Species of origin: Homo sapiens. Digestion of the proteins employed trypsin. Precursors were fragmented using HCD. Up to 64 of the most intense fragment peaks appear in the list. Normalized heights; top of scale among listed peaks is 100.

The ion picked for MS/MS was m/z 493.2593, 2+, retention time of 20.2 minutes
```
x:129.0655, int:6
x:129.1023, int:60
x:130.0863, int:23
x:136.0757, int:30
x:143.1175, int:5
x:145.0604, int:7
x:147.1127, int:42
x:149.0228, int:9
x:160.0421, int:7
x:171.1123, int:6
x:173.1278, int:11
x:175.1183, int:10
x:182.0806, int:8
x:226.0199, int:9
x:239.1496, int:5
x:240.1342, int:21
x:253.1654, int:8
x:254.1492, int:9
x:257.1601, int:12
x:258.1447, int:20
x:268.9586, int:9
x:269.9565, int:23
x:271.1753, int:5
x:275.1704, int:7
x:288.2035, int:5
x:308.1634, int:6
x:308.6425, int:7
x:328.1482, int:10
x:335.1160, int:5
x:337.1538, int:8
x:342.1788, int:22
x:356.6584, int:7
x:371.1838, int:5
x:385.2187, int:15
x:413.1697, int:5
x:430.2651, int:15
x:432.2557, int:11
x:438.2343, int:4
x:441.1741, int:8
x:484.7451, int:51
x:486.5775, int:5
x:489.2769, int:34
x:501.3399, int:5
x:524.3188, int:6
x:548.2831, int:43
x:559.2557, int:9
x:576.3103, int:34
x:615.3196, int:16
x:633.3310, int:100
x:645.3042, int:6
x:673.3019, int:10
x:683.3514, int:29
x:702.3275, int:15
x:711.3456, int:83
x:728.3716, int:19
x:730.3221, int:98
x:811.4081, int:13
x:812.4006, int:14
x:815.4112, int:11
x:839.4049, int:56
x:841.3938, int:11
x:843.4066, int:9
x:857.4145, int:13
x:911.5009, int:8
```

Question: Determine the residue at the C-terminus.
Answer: Lysine, K.

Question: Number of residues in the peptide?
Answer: Residue count: 7.

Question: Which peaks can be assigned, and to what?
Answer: {"b5+": 711.35, "y1-H2O+": 129.10, "b6+": 839.40, "prec-NH3++": 484.75, "b4+": 548.28, "y1+": 147.11, "Y immonium": 136.08, "a5+": 683.35, "y1-NH3+": 130.09, "y2-NH3+": 258.14, "b3+": 385.22, "a6+": 811.41, "y2-H2O+": 257.16, "b2-NH3+": 253.17, "y2+": 275.17, "y3+": 438.23}

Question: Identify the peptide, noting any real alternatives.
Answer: IRDYYQK [90%]

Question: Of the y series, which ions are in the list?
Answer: y1, y2 and y3.

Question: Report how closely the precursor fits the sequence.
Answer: Taking 493.2587 as the calculated m/z, the error equals +1.2 ppm.

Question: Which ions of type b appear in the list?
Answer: b3, b4, b5 and b6.